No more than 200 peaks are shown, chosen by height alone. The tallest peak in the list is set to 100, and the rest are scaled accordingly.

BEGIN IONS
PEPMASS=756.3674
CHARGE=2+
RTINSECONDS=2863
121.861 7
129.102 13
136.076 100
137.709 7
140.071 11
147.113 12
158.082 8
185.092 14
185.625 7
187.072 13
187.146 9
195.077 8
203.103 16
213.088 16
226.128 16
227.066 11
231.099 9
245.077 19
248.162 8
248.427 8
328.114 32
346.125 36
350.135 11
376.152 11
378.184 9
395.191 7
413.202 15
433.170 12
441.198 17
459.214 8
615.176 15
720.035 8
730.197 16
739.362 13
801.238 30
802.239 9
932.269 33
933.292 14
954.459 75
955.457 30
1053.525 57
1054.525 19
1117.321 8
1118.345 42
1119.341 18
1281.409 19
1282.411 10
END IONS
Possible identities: {"EDTIVSQTQDFTK": "confident"}
Monoisotopic mass: 1510.7151 Da | Precursor mass error: +3.4 ppm | Bonds covered: 7 of 12 | Source protein: Platelet endothelial cell adhesion molecule (PECAM1, P16284) | Residues whose order the peaks leave open: E1-D2, S6-Q7, T8-F11
Fragment assignments: 147.113 = y1 +K, 248.162 = y2 +T, 739.362 = y6, 954.459 = y8 +SQ, 1053.525 = y9 +V, 245.077 = b2 +ED, 346.125 = b3 +T, 459.214 = b4 +I, 129.102 = y1-H2O, 227.066 = b2-H2O, 328.114 = b3-H2O, 441.198 = b4-H2O, 955.457 = y8 iso1, 1054.525 = y9 iso1

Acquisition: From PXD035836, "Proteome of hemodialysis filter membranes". The sample was sourced from Homo sapiens. Experimental condition: material: hemodialysis membrane eluate; clinical group: end stage renal disease; treatment: hemodialysis; extract: chaotropic buffer elution; time: day 9; method: Orbitrap Exploris 480 with FAIMS. Proteins were digested with trypsin. How were the ions fragmented? By HCD.